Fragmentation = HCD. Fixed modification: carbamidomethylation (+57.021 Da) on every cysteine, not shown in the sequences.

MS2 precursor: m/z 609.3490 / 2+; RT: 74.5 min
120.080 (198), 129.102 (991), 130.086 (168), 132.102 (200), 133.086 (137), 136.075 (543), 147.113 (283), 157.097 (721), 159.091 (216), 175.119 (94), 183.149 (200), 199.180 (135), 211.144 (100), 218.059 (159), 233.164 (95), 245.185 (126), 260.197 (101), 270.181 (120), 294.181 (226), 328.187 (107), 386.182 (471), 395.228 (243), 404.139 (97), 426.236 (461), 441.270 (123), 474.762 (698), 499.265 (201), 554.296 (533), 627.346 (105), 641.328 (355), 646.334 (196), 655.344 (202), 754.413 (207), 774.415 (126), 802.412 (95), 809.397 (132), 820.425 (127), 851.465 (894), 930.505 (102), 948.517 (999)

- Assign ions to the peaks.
  immonium F 120.080
a1 129.102
y1-NH3 130.086
immonium Y 136.075
y1 147.113
b1 157.097
int LP-CO 183.149
int LP 211.144
b2 270.181
y2 294.181
int PPLS 395.228
y7^2 426.236
y8^2 474.762
y4 554.296
y5 641.328
int PPLSPY 655.344
y6 754.413
y7 851.465
y8-H2O 930.505
y8 948.517

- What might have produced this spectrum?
  1. [Carbamyl]-ILPPLSPYFK	confident, 99%

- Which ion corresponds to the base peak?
  m/z 948.517 is due to y8, that is, the last 8 residues (PPLSPYFK), charge 1+.

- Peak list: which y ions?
  y1, y2, y4, y5, y6, y7 and y8.